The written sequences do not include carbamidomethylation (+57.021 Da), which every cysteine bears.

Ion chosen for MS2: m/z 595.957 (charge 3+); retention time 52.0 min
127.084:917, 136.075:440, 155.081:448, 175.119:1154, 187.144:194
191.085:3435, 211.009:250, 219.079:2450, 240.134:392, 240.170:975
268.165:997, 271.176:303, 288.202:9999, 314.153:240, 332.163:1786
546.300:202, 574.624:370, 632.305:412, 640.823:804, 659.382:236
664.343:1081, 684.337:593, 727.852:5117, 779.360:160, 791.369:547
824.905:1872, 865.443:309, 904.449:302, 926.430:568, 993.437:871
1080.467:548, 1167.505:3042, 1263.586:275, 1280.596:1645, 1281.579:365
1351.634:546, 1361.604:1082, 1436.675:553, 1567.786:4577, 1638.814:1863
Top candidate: M[Oxidation]AISSPTRFDFNDLR
Estimated probability: 0.99
Modified residues: oxidation on M1
Calculated monoisotopic mass: 1784.8516 Da
Bond coverage: 10 of 14
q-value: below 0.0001
Protein match: Eukaryotic translation initiation factor 3 subunit M (SMACR_00633, A0A8S8ZYU7)
Residues: 217-231
Measured neutral mass: 1784.849 Da
Residues whose order the peaks leave open: P6-R8, F11-D13
Explained peaks:
155.081: b2-CH4SO
175.119: y1
191.085: a2
219.079: b2
268.165: b3-CH4SO
271.176: y2-NH3
288.202: y2
314.153: b3-H2O
332.163: b3
574.624: precursor-CH4SO³⁺
632.305: y10-NH3²⁺
640.823: y10²⁺
664.343: y5
684.337: y11²⁺
727.852: y12²⁺
779.360: y6
926.430: y7
1436.675: y12-H2O
1567.786: y13
1638.814: y14

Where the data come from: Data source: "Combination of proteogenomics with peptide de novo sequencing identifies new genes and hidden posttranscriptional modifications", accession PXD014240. Organism: Sordaria macrospora. The sample: strain: R19027 (wild type); genotype: wild type; genome: PRJNA391581; material: mycelium; time: 7 days; medium: BMM liquid medium; method: trypsin digestion, pH 8. Proteolytic enzyme: trypsin.